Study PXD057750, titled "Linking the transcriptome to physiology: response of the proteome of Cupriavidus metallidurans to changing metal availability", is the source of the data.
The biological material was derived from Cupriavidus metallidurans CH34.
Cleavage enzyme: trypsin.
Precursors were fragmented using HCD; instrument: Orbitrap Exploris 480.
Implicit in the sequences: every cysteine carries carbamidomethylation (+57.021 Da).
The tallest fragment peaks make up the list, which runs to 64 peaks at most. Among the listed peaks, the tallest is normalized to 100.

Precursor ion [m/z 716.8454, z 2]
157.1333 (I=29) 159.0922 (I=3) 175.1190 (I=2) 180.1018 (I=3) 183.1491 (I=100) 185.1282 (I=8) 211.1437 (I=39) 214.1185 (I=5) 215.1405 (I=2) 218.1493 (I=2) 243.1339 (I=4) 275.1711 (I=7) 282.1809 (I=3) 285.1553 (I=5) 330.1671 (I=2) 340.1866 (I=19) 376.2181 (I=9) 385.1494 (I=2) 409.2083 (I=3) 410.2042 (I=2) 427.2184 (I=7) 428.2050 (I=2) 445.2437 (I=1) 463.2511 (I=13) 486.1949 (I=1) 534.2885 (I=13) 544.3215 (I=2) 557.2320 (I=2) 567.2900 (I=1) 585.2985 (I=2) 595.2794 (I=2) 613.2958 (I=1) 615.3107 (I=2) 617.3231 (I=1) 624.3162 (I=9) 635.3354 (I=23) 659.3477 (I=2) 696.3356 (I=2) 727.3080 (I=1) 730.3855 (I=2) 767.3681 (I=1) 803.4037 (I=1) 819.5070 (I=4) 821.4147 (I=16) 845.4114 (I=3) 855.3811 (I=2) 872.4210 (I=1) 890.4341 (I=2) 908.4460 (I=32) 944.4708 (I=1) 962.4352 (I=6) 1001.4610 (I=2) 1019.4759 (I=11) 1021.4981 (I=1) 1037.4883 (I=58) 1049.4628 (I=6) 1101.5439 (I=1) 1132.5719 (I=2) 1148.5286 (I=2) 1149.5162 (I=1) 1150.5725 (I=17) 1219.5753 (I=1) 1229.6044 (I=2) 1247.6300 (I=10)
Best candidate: VNAVSPGWTWCR
Probability: 0.90
Modifications: only the fixed ones
Chemical formula: C64H93N19O17S
Mass error: +3.1 ppm
Intensity explained: 6%
Bonds covered: 5 of 11
Protein match: Short chain dehydrogenase/reductase (Rmet_3320, Q1LI34)
Organism: Cupriavidus metallidurans
Observed mass: 1431.676 Da
Order not shown by the fragments: V1-N2, P6-C11
Annotation:
159.0922,W immonium
175.1190,y1
214.1185,b2
285.1553,b3
962.4352,y7
1049.4628,y8
1148.5286,y9
1219.5753,y10